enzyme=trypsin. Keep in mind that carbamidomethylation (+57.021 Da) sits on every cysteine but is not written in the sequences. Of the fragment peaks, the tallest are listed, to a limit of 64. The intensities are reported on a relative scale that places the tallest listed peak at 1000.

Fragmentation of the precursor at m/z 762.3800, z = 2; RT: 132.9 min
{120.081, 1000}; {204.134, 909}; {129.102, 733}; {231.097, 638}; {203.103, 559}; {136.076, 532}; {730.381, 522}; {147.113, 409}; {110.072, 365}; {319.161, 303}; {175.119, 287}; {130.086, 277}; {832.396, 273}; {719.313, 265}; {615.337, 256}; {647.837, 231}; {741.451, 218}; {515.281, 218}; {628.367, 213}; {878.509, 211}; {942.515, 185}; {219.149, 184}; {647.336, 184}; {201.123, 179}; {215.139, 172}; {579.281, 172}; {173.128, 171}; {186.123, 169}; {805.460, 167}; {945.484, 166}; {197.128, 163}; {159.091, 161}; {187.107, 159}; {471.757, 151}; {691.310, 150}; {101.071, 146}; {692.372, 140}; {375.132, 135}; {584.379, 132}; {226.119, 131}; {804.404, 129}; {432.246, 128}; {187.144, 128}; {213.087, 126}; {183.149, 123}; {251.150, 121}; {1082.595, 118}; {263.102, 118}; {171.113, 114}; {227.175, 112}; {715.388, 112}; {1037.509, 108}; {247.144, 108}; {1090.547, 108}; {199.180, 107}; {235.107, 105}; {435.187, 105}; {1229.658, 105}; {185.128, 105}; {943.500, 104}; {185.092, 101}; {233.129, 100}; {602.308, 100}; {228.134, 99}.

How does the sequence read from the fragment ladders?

Precursor m/z 762.3800, charge 2+, neutral mass 1522.745 Da.

y series, C-terminal residue first, counted from water plus a proton (19.018):
y1 147.113: +128.095 = K
y2 204.134: +57.021 = G
y3 319.161: +115.027 = D
y4 432.246: +113.085 = L/I
y5 579.281: +147.035 = M(+15.99)
y? 942.515: +363.234 = a gap, left open
Beyond the last y ion, up to the whole peptide (MH+): 581.24 = a gap, left open

Reading from the N-terminal end, the b series starts at a proton (1.007):
b2 231.097: +230.090 = a gap that could be E + T, or M + V
b4 435.187: +204.090 = a gap that could be F + G
b6 719.313: +284.126 = a gap that could be F + H
b7 832.396: +113.083 = L/I
b8 945.484: +113.088 = L/I

From b 435.187, y 942.515 and the neutral mass: 147.06 = F
From b 719.313, y 942.515 and the neutral mass: 137.07 = H

Reading, N- to C-terminus: [230.090 Da][204.090 Da]FHLLM(ox)LDGK (unresolved stretches are given as masses). Mass does not tell L from I, so L stands for either.

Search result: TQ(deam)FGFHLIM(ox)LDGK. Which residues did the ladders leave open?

230.090 = TQ(deam) (calculated 230.090)
204.090 = FG (calculated 204.090)
Whole peptide: calculated 1522.749 Da, measured 1522.745.

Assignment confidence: near certain, 99%
Interpreted peaks: immonium F = 120.08, y2+ = 204.13, y1-H2O+ = 129.10, b2+ = 231.10, a2+ = 203.10, prec-CH4SO++ = 730.38, y1+ = 147.11, immonium H = 110.07, y3+ = 319.16, y1-NH3+ = 130.09, b7+ = 832.40, b6+ = 719.31, y11-CH4SO++ = 615.34, y11++ iso1 = 647.84, y7-CH4SO+ = 741.45, y5-CH4SO+ = 515.28, y6-CH4SO+ = 628.37, y8-CH4SO+ = 878.51, y8+ = 942.52, y11++ = 647.34, y5+ = 579.28, y2-H2O+ = 186.12, b8+ = 945.48, y2-NH3+ = 187.11, y8++ = 471.76, a7+ = 804.40, y4+ = 432.25, b2-H2O+ = 213.09, int(HL) = 251.15, y10-CH4SO+ = 1082.60, int(LI) = 227.18, int(LI-CO) = 199.18, b4+ = 435.19